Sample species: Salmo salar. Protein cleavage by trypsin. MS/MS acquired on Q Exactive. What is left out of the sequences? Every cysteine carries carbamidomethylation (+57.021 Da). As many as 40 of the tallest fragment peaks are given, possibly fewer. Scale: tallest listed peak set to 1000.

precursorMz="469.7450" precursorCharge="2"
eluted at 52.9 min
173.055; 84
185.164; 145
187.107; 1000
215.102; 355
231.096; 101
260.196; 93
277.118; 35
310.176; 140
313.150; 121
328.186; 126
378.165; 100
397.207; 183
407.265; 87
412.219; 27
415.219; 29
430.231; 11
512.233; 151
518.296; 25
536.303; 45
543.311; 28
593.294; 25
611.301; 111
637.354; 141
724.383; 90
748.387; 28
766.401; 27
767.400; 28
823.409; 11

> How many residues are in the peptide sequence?
8 residues in total.

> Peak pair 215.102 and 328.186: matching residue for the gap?
A difference of 113.084 is observed; it matches leucine or isoleucine (L/I), residue mass 113.084.

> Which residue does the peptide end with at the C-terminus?
That is tyrosine (Y).

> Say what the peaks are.
187.107 = a2, 215.102 = b2, 310.176 = y2, 328.186 = b3, 397.207 = y3, 415.219 = internal LVDS, 430.231 = internal VDSK, 512.233 = y4, 593.294 = y5-18, 611.301 = y5, 724.383 = y6

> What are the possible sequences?
DVLVDSKY (almost certain, 99%)